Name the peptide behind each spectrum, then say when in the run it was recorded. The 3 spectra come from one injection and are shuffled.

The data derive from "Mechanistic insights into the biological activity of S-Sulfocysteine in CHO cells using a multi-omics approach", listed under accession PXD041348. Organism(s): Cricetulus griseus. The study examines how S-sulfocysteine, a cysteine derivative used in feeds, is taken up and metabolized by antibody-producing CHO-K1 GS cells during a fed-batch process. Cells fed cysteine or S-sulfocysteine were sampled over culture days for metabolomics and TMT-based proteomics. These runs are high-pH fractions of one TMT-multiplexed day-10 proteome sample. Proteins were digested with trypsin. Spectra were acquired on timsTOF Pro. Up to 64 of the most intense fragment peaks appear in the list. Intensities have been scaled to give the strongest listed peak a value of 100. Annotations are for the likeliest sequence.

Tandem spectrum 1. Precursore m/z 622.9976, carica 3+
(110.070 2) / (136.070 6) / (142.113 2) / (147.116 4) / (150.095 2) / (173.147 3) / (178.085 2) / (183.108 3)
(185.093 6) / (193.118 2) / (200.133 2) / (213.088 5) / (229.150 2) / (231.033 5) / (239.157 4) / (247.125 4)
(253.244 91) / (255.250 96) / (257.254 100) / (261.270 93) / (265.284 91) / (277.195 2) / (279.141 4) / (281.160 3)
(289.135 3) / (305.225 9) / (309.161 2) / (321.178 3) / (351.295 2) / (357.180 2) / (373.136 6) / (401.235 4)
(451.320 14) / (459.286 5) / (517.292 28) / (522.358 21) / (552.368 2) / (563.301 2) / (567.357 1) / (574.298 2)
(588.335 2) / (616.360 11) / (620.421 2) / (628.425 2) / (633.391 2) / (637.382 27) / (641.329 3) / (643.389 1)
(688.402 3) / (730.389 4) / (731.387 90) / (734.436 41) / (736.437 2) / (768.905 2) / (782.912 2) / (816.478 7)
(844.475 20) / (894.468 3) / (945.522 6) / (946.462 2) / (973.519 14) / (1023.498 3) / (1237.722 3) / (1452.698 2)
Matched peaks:
451.320	y1
517.292	b2
522.358	y2
616.360	b3
637.382	y3
731.387	b4
734.436	y4
816.478	a5
844.475	b5
894.468	y5
945.522	a6
973.519	b6
1023.498	y6
Interpretation: (tmtpro)-PDVDLEC(cam)PDAK(tmtpro)
Certainty: confident
Recorded at 96.0 min

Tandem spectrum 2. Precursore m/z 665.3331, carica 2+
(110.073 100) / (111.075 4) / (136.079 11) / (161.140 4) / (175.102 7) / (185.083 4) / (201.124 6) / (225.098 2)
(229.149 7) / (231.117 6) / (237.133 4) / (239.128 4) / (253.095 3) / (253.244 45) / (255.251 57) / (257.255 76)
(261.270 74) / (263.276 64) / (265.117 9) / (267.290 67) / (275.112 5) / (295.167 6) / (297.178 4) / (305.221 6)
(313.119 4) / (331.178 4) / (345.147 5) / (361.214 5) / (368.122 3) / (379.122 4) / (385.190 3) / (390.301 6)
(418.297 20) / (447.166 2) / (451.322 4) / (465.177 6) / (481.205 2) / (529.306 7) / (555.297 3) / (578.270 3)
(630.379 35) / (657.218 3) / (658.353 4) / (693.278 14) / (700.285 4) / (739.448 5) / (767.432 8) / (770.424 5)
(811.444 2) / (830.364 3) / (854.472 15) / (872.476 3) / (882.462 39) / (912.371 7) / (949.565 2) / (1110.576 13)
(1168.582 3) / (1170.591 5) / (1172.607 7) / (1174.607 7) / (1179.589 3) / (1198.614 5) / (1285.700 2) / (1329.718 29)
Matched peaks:
110.073	immonium H
111.075	immonium H M+1
368.122	internal DHD
390.301	a1
418.297	b1
481.205	internal DHDL
630.379	b3
693.278	internal PDHDLD
700.285	y6
767.432	b4
854.472	a5
882.462	b5
912.371	y8
1110.576	b7
1179.589	b8-H2O
Interpretation: (tmtpro)-IPDHDLDSN
Certainty: fairly confident
Recorded at 72.9 min

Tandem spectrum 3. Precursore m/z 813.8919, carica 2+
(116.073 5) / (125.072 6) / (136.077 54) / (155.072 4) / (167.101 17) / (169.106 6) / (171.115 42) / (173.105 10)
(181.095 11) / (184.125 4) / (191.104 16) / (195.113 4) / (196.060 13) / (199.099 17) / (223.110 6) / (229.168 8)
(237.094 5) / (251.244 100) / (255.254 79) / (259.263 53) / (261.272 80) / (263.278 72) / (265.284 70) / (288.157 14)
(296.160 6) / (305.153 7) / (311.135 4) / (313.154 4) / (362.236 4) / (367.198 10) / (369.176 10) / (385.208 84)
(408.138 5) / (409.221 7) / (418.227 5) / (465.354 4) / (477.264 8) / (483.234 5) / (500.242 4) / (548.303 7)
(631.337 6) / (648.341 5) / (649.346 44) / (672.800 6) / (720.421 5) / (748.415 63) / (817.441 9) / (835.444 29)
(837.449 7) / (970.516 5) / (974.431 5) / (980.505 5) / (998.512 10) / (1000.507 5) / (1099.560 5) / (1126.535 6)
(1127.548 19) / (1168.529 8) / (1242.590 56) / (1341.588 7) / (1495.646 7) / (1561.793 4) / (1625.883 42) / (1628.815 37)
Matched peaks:
136.077	immonium Y
191.104	y2
288.157	y3
296.160	internal PPT
362.236	b1
367.198	y4-H2O
385.208	y4
408.138	internal YED
477.264	b2
500.242	y5
548.303	b3
631.337	b4-H2O
649.346	b4
720.421	a5
748.415	b5
817.441	b6-H2O
835.444	b6
970.516	a7
980.505	b7-H2O
998.512	b7
1099.560	a8
1127.548	b8
1242.590	b9
Interpretation: (tmtpro)-GDATVSYEDPPTA
Certainty: confident
Recorded at 85.9 min